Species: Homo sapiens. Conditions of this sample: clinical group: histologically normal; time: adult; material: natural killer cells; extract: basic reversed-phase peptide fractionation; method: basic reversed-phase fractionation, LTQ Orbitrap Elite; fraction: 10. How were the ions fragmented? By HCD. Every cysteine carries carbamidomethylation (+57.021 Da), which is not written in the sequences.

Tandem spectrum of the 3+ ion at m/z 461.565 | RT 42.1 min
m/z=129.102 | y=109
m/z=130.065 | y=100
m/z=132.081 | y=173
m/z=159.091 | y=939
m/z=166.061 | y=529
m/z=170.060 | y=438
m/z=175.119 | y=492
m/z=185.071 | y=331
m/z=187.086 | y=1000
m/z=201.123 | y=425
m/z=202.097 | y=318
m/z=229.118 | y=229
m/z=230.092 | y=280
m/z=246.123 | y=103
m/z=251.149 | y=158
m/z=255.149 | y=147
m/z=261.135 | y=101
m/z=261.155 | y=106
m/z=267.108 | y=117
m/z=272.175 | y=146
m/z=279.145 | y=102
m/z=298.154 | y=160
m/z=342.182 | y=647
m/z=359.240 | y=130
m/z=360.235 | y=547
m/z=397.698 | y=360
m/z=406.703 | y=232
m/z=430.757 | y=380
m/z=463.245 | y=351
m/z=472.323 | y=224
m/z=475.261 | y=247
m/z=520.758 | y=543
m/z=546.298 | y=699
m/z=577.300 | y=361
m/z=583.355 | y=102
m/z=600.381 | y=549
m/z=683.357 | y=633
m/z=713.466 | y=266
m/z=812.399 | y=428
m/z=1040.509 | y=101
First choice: [Carbamyl]-WLDIEHADGKR
Est. probability: 99%
Runners-up: none in contention
PTMs: carbamylation on the N-terminus
Chemical formula: C60H91N19O19
Matched intensity: 60%
Cleavages seen: 9 of 10
Source protein: Neutral alpha-glucosidase AB (GANAB, Q14697)
Position in protein: 427-437
Protein's organism: Homo sapiens
Observed mass: 1381.673 Da
Identified fragments:
m/z=129.102 | y=109 | ion=unknown
m/z=130.065 | y=100 | ion=unknown
m/z=132.081 | y=173 | ion=unknown
m/z=159.091 | y=939 | ion=Imm-W
m/z=166.061 | y=529 | ion=unknown
m/z=170.060 | y=438 | ion=unknown
m/z=175.119 | y=492 | ion=y(1)
m/z=185.071 | y=331 | ion=unknown
m/z=187.086 | y=1000 | ion=unknown
m/z=201.123 | y=425 | ion=internal-LD-28
m/z=202.097 | y=318 | ion=a(1)
m/z=229.118 | y=229 | ion=internal-LD
m/z=230.092 | y=280 | ion=b(1)
m/z=246.123 | y=103 | ion=unknown
m/z=251.149 | y=158 | ion=unknown
m/z=255.149 | y=147 | ion=unknown
m/z=261.135 | y=101 | ion=unknown
m/z=261.155 | y=106 | ion=unknown
m/z=267.108 | y=117 | ion=internal-EH
m/z=272.175 | y=146 | ion=unknown
m/z=279.145 | y=102 | ion=unknown
m/z=298.154 | y=160 | ion=unknown
m/z=342.182 | y=647 | ion=y(6)^2
m/z=359.240 | y=130 | ion=unknown
m/z=360.235 | y=547 | ion=y(3)
m/z=397.698 | y=360 | ion=y(7)-18^2
m/z=406.703 | y=232 | ion=y(7)^2
m/z=430.757 | y=380 | ion=unknown
m/z=463.245 | y=351 | ion=y(8)^2
m/z=472.323 | y=224 | ion=unknown
m/z=475.261 | y=247 | ion=y(4)
m/z=520.758 | y=543 | ion=y(9)^2
m/z=546.298 | y=699 | ion=y(5)
m/z=577.300 | y=361 | ion=y(10)^2
m/z=583.355 | y=102 | ion=unknown
m/z=600.381 | y=549 | ion=unknown
m/z=683.357 | y=633 | ion=y(6)
m/z=713.466 | y=266 | ion=unknown
m/z=812.399 | y=428 | ion=y(7)
m/z=1040.509 | y=101 | ion=y(9)